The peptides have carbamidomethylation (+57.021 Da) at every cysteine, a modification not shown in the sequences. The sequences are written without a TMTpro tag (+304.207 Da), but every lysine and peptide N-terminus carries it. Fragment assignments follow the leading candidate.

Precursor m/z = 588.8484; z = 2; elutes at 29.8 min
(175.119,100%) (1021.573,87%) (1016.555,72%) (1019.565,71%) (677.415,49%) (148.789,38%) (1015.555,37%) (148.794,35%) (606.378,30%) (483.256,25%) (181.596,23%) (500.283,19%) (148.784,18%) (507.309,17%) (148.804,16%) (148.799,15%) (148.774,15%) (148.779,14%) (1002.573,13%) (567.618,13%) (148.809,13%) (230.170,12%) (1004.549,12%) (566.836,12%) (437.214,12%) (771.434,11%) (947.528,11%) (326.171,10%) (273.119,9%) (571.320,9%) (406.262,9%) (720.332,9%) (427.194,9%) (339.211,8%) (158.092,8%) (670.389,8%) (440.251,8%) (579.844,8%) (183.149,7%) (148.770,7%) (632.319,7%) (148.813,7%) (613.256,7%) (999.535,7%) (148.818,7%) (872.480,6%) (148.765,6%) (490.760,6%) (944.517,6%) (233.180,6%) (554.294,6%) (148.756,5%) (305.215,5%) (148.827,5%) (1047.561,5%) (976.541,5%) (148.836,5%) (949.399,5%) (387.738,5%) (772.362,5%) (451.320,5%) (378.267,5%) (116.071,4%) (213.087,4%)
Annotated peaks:
175.119  y1 +R
500.283  y4 +PLD
571.320  y5 +A
670.389  y6 +V
771.434  y7 +T
406.262  b1 +T
507.309  b2 +T
606.378  b3 +V
677.415  b4 +A
1002.573  b7 +PLD
158.092  y1-NH3
273.119  y2-NH3
483.256  y4-NH3
554.294  y5-NH3
378.267  a1
579.844  prec-H2O++
326.171  PLD internal
305.215  intact tag
Rank 1: TTVAPLDR
Confidence: high
Close rivals: none found
Modified residues: only the fixed ones
Calculated mass: 1175.6835 Da
Precursor mass error: -1.0 ppm
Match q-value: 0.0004
From protein: Solute carrier family 25 member 16 (Slc25a16, Q8C0K5)
Species: Mus musculus
Precursor neutral mass: 1175.682 Da

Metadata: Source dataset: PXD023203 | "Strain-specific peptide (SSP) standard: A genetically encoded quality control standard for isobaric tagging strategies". Sample organism: Mus musculus. Experimental condition: material: liver; mixed channels: liver from 8 mouse strains (129S1/SvImJ, A/J, C57BL/6J, CAST/EiJ, NOD/ShiLtJ, NZO/HlLtJ, PWK/PhJ, WSB/EiJ). The proteins were cleaved with trypsin. Mass spectrometer Orbitrap Eclipse, fragmentation HCD.